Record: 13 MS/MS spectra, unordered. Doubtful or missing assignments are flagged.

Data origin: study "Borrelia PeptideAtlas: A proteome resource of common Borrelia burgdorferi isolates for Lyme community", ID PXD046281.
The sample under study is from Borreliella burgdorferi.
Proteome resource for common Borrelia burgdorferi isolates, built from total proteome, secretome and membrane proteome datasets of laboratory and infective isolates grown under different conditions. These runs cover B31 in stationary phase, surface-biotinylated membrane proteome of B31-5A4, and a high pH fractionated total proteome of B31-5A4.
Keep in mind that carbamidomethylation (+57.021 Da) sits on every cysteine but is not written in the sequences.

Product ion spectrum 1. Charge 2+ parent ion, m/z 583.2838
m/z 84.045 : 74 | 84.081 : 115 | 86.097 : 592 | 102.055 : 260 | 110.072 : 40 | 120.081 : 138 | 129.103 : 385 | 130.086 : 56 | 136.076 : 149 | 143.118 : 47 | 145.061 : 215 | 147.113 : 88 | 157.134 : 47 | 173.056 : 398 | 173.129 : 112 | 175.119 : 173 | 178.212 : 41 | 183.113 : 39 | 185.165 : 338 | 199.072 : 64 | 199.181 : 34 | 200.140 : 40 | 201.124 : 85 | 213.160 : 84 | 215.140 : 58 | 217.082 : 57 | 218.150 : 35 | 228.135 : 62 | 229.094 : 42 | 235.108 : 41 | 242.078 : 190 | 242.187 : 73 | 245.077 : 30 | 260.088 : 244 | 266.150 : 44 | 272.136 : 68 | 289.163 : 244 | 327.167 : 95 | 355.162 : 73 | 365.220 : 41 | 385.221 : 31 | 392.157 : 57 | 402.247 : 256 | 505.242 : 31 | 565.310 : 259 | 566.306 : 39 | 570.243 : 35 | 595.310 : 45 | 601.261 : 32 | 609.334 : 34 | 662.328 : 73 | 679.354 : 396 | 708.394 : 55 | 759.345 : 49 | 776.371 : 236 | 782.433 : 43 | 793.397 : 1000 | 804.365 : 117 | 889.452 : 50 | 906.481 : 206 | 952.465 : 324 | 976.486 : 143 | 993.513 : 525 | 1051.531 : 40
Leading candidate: [Acetyl]-ESLNNYINR at M+1 [high]
Modified residues: acetylation on the N-terminus | Backbone bonds with an ion: 8 of 8
Matched peaks:
Imm-E-H2O	84.045
Imm-L/I	86.097
Imm-E	102.055
Imm-Y	136.076
internal-SL-CO	173.129
y1	175.119
internal-SL-H2O	183.113
internal-LN-CO	200.140
internal-SL	201.124
internal-LN	228.135
internal-NN	229.094
y2-NH3	272.136
y2	289.163
y3-NH3	385.221
internal-NNY	392.157
y3	402.247
internal-LNNY	505.242
y4	565.310
y4 isotope	566.306
y5-NH3	662.328
y5	679.354
y6-NH3	776.371
y6	793.397
y7-NH3	889.452
y7	906.481
y8-NH3	976.486
y8	993.513

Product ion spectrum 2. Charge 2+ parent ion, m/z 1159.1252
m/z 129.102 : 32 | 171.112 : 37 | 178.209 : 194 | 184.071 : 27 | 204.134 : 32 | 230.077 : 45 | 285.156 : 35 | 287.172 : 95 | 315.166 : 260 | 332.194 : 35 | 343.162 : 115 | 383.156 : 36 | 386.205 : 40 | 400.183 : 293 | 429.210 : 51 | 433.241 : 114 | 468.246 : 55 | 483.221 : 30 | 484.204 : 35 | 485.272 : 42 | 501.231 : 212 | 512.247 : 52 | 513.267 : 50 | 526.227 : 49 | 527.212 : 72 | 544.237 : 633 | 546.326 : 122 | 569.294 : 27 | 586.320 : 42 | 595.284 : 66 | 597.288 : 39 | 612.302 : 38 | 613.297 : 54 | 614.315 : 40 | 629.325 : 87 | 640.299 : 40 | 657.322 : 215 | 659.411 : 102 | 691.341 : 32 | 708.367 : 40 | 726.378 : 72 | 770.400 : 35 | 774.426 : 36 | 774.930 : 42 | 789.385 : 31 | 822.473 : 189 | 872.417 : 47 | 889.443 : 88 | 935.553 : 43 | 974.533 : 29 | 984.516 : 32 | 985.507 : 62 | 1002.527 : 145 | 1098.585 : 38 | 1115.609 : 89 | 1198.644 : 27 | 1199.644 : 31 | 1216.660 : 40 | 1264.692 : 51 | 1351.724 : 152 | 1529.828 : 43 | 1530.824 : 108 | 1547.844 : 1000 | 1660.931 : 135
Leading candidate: [Acetyl]-TGLN[Deamidated]DIIPVSNNTIYILTQGK [high]
Modified residues: acetylation on the N-terminus and deamidation on N4 | Backbone bonds with an ion: 11 of 20
Matched peaks:
y1-H2O	129.102
internal-GL	171.112
y2	204.134
y3-NH3	315.166
y3	332.194
y4	433.241
internal-PVSNN	512.247
y5	546.326
internal-PVSNNT	613.297
y6	659.411
b7	770.400
y14++	774.426
y14++ isotope	774.930
y7	822.473
y8	935.553
y11	1264.692
y12	1351.724
y14-H2O	1529.828
y14-NH3	1530.824
y14	1547.844
y15	1660.931

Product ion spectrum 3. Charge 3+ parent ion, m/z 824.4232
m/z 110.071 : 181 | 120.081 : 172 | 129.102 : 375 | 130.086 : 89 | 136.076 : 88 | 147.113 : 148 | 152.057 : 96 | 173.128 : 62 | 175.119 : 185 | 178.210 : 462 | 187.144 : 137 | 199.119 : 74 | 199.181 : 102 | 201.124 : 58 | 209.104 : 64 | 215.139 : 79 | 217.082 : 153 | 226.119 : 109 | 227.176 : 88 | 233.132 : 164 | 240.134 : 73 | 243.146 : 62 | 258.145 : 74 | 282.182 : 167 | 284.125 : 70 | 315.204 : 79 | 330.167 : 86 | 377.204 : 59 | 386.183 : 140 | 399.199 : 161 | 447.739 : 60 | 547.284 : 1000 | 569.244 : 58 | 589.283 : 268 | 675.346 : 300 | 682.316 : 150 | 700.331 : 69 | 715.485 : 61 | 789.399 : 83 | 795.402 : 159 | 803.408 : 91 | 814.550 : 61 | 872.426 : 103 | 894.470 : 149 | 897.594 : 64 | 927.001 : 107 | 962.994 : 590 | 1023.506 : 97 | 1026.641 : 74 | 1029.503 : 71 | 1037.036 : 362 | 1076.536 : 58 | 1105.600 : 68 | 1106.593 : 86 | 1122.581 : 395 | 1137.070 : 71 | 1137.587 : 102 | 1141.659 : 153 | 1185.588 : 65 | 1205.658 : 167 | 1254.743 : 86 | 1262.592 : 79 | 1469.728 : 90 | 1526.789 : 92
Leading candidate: none found

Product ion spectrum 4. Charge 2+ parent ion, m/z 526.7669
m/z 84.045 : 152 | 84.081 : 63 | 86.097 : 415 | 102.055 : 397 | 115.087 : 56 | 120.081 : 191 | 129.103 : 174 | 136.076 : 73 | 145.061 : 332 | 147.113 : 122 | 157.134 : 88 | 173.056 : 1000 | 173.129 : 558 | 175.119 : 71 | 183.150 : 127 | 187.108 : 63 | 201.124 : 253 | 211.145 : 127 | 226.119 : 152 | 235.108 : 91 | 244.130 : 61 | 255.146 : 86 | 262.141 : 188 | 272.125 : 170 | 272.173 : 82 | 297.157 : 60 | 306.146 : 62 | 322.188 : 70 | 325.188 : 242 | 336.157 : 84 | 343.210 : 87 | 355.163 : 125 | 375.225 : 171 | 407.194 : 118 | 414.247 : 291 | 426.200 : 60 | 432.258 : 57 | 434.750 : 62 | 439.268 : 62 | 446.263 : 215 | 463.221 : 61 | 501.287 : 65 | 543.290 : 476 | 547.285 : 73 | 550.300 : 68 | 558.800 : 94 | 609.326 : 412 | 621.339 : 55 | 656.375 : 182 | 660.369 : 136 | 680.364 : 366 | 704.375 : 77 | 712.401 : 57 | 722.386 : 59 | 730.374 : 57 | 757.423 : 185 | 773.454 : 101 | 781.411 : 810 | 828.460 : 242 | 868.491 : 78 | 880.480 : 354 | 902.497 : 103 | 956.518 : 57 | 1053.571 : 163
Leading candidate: [Acetyl]-EVTAYALDK at M+1 [high]
Modified residues: acetylation on the N-terminus | Backbone bonds with an ion: 8 of 8
Matched peaks:
Imm-E-H2O	84.045
Imm-K-NH3	84.081
Imm-L/I	86.097
Imm-E	102.055
y1-H2O	129.103
Imm-Y	136.076
y1	147.113
y2-H2O	244.130
y2	262.141
internal-AYA	306.146
internal-TAY	336.157
y3	375.225
internal-TAYA	407.194
y4	446.263
internal-YALD	463.221
y5	609.326
y6	680.364
y7	781.411
y8	880.480

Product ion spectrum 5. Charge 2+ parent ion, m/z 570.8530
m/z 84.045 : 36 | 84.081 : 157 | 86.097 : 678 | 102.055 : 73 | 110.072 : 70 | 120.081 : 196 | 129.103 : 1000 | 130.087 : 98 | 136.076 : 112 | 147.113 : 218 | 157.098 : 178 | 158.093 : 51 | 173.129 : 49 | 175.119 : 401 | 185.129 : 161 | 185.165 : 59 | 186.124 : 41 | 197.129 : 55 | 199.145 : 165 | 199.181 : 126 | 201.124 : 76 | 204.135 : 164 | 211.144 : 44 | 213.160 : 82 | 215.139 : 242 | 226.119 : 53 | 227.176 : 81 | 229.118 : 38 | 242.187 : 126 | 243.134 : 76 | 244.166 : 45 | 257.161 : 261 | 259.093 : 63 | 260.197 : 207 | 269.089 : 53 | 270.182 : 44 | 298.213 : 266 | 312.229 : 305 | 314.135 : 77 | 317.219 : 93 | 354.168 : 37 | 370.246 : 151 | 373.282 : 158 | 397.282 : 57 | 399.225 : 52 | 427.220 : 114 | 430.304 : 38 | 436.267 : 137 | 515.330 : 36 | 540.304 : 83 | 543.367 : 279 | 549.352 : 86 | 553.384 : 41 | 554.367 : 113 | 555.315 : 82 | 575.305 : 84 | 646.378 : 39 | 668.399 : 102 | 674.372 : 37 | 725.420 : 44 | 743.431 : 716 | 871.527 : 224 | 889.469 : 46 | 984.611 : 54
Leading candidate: [Acetyl]-IIKPSEILGK at M+1 [high]
Modified residues: acetylation on the N-terminus | Backbone bonds with an ion: 8 of 9
Matched peaks:
Imm-E-H2O	84.045
Imm-K-NH3	84.081
Imm-L/I	86.097
Imm-E	102.055
y1-H2O	129.103
y1-NH3	130.087
y1	147.113
y2-H2O	186.124
y2	204.135
internal-PSE	314.135
y3	317.219
b3	397.282
internal-PSEI	427.220
y4	430.304
y8++	436.267
internal-PSEIL	540.304
y6	646.378
y7-H2O	725.420
y7	743.431
y8	871.527
y9	984.611

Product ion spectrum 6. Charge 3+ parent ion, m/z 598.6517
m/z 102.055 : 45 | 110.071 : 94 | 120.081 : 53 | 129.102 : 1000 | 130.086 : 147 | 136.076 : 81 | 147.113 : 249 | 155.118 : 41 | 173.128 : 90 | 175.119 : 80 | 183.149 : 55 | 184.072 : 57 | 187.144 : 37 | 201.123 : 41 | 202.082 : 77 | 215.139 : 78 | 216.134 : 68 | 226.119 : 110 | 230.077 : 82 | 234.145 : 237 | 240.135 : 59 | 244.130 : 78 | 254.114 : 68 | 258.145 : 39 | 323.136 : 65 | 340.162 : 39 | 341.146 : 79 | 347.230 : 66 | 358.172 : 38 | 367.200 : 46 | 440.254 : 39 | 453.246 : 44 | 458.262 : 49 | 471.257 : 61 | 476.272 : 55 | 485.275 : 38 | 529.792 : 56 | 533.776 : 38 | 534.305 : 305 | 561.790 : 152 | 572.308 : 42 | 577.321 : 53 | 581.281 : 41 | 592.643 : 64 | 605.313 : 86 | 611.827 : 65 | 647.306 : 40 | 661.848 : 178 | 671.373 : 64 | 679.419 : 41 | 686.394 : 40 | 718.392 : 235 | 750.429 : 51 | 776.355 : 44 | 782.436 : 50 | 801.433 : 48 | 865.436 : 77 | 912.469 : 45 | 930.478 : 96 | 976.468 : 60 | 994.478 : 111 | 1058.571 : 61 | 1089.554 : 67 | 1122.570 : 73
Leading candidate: NDKITVKEM[Oxidation]LEEISK at M+1 [very high]
Modified residues: oxidation on M9 | Backbone bonds with an ion: 13 of 14
Matched peaks:
Imm-E	102.055
y1-H2O	129.102
y1-NH3	130.086
y1	147.113
internal-TV-CO	173.128
internal-IT-CO	187.144
internal-TV	201.123
a2	202.082
internal-IT	215.139
y2-H2O	216.134
b2	230.077
y2	234.145
internal-KE-H2O	240.135
internal-DK	244.130
internal-KE	258.145
b3-H2O	340.162
b3-NH3	341.146
y3	347.230
b3	358.172
b4-H2O	453.246
y4-H2O	458.262
b4	471.257
y4	476.272
y9-CH4SO++	529.792
y9++	561.790
b5	572.308
precursor-NH3+++	592.643
y5	605.313
y11++	661.848
b6	671.373
y6	718.392
y13-CH4SO++	750.429
y13++	782.436
y7-CH4SO	801.433
y7	865.436
y8-CH4SO	930.478
y8-H2O	976.468
y8	994.478
y9-CH4SO	1058.571
y9	1122.570

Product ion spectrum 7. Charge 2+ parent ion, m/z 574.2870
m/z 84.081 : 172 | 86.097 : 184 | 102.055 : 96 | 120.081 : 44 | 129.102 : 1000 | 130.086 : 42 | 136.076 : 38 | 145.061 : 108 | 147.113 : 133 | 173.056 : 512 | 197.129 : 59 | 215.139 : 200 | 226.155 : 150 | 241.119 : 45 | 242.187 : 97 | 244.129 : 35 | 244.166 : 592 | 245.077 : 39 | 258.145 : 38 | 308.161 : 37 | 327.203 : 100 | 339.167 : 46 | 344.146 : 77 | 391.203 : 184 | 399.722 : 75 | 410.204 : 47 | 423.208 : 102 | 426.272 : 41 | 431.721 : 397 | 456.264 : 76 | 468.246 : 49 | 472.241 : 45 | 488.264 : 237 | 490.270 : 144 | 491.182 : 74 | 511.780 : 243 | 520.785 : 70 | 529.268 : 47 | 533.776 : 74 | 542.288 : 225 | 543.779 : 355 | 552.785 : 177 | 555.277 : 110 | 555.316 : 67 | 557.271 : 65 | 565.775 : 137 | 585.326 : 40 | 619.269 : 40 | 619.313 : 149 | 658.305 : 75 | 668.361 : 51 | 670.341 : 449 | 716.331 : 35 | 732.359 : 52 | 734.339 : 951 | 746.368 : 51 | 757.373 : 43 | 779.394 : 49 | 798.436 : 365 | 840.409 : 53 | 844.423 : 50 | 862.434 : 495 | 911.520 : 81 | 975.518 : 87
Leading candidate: [Acetyl]-EIKDEVM[Oxidation]PK at M+1 [very high]
Modified residues: acetylation on the N-terminus and oxidation on M7 | Backbone bonds with an ion: 8 of 8
Matched peaks:
Imm-K-NH3	84.081
Imm-L/I	86.097
Imm-E	102.055
y1-H2O	129.102
y1-NH3	130.086
y1	147.113
y2-H2O	226.155
y2	244.166
y3-CH4SO	327.203
internal-DEV	344.146
y3	391.203
y7-CH4SO++	399.722
y7-NH3++	423.208
y4-CH4SO	426.272
y7++	431.721
y8-CH4SO++	456.264
internal-KDEV	472.241
y8++	488.264
y4	490.270
internal-DEVM[Oxidation]	491.182
y5-CH4SO	555.316
y5	619.313
y6-CH4SO	670.341
y6-H2O	716.331
y6	734.339
y7-CH4SO	798.436
y7-H2O	844.423
y7	862.434
y8-CH4SO	911.520
y8	975.518

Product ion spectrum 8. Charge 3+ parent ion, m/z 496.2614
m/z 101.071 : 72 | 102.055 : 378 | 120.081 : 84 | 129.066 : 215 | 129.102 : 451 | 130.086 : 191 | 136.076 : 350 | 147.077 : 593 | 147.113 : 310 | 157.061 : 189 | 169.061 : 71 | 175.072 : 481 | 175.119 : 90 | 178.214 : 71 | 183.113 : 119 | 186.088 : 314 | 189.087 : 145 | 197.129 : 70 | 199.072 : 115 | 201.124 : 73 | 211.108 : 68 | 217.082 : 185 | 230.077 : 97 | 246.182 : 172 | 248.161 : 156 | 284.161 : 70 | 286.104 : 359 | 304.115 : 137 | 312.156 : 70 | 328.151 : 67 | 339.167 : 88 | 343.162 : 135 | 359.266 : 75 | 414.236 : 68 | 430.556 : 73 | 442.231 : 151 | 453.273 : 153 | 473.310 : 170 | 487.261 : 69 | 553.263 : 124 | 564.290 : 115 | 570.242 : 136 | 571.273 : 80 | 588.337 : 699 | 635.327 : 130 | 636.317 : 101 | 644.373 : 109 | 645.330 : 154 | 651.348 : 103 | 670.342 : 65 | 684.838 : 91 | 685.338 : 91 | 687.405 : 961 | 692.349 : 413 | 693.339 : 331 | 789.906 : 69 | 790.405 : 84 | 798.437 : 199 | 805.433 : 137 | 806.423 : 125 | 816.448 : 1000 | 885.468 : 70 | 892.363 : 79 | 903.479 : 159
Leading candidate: no reliable match

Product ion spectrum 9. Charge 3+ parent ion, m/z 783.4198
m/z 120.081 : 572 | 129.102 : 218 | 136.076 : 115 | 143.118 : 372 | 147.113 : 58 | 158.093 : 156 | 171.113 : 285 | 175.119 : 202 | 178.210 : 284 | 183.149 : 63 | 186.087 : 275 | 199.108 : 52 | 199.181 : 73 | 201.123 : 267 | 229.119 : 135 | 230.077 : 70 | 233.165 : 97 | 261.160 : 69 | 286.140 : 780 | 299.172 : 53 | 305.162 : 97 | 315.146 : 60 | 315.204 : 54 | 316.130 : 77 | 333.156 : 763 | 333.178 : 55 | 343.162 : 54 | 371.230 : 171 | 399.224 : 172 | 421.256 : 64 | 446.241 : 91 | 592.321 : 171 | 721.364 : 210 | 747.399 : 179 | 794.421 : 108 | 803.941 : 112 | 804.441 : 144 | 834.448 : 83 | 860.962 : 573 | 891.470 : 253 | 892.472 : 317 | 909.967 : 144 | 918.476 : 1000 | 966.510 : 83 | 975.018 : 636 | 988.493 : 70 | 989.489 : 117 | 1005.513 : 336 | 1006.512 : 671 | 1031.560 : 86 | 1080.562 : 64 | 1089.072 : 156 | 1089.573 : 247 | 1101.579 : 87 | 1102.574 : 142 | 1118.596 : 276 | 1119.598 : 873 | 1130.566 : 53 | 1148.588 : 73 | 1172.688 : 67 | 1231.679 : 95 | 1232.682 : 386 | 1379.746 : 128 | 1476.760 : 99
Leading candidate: AVDIIN[Deamidated]NLGSALQSRPFEFVR at M+1 [high]
Modified residues: deamidation on N6 | Backbone bonds with an ion: 10 of 20
Matched peaks:
Imm-F	120.081
a2	143.118
y1-NH3	158.093
b2	171.113
y1	175.119
internal-DI-CO	201.123
internal-DI	229.119
internal-N[Deamidated]N	230.077
b3	286.140
internal-IN[Deamidated]N	343.162
a4	371.230
b4	399.224
y3	421.256
y13++	747.399
y6	794.421
y14++	803.941
y14++ isotope	804.441
y15++	860.962
y16-NH3++	909.967
y16++	918.476
y17-NH3++	966.510
y17++	975.018
y18++	1031.560
y19-NH3++	1080.562
y19++	1089.072
y19++ isotope	1089.573
y9-NH3	1148.588
y13-NH3	1476.760

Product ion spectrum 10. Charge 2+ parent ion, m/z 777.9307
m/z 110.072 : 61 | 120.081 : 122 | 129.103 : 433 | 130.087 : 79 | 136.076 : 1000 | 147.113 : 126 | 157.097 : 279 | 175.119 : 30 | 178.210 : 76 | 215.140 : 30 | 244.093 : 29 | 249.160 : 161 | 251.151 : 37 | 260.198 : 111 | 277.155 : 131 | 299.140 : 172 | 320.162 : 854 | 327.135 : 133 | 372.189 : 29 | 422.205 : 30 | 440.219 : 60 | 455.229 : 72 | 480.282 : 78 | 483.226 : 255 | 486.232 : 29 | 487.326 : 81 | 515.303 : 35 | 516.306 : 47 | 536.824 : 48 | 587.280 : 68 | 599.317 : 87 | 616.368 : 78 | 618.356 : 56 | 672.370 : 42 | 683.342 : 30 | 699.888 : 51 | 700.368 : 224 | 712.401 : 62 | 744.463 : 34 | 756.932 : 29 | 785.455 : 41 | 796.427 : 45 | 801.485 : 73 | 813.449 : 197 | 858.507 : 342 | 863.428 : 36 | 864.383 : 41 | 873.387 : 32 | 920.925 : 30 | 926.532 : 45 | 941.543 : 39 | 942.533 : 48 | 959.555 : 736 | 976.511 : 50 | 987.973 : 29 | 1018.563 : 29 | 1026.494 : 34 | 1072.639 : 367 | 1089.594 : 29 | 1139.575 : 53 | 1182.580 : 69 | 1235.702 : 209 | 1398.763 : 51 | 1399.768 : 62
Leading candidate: [Acetyl]-IYYITGGKENILK at M+1 [high]
Modified residues: acetylation on the N-terminus | Backbone bonds with an ion: 11 of 12
Matched peaks:
y1-H2O	129.103
y1-NH3	130.087
Imm-Y	136.076
y1	147.113
internal-IT	215.140
internal-EN	244.093
internal-YI-CO	249.160
y2	260.198
internal-YI	277.155
internal-YY-CO	299.140
internal-YY	327.135
internal-KEN	372.189
internal-YYI	440.219
y9++	480.282
y4	487.326
y10++	536.824
y5	616.368
y11++	618.356
y12++	699.888
y6	744.463
y7	801.485
y8	858.507
y9-H2O	941.543
y9-NH3	942.533
y9	959.555
y10	1072.639
y11	1235.702
y12	1398.763
y12 isotope	1399.768

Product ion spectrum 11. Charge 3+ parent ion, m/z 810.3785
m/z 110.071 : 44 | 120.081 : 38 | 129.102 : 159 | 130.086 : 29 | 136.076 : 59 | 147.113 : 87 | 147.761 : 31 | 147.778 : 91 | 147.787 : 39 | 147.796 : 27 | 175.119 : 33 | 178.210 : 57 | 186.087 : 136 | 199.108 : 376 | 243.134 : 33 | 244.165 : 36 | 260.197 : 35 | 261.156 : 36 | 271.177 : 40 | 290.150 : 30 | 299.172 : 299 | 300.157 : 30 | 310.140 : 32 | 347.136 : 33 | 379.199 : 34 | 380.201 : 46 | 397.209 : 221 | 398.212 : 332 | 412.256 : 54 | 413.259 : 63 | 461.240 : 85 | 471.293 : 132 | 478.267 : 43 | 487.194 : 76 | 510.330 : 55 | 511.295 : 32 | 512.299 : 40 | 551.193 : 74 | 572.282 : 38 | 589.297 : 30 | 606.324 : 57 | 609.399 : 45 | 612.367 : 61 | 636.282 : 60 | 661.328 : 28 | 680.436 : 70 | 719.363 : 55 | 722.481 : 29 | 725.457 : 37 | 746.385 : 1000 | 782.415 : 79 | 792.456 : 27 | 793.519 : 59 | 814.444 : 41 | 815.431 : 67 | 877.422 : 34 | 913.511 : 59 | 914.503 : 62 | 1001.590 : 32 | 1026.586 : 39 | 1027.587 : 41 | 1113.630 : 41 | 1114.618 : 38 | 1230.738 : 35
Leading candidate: unidentified

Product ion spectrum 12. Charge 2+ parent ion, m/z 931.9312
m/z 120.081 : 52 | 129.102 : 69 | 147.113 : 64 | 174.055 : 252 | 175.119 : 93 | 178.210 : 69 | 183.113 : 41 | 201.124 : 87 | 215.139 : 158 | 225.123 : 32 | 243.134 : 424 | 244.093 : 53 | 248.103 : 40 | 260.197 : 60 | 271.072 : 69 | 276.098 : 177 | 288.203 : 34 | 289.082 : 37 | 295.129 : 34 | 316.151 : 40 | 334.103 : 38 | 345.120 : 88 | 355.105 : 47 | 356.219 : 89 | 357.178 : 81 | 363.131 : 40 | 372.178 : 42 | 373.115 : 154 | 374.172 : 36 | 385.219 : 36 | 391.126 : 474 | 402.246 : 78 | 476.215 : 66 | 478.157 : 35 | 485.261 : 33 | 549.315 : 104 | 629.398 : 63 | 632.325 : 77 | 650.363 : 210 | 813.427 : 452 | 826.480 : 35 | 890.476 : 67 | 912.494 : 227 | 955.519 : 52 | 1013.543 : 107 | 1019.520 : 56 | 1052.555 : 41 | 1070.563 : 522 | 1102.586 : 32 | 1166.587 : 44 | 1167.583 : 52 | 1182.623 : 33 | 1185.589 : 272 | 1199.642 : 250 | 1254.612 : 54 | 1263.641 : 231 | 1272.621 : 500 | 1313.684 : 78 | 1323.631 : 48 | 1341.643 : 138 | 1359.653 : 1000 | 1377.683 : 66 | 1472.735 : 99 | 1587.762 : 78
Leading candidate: unassigned

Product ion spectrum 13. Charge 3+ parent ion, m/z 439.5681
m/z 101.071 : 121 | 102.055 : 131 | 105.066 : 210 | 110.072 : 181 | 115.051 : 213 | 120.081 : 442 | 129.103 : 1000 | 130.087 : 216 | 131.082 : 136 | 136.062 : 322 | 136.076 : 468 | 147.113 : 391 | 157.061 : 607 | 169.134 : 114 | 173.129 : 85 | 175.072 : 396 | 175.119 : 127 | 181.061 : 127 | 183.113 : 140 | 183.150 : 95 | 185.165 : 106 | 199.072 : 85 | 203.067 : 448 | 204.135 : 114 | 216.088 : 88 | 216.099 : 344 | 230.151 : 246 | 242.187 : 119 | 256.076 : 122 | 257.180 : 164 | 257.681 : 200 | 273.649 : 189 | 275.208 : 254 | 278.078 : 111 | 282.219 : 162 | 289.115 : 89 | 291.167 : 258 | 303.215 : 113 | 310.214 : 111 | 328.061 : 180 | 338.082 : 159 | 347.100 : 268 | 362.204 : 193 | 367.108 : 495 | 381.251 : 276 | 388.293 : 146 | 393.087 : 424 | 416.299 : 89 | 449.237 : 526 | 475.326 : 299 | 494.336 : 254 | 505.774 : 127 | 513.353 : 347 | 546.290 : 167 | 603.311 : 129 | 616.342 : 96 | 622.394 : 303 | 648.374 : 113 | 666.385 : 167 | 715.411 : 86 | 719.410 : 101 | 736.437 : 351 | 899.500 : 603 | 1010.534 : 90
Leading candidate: none found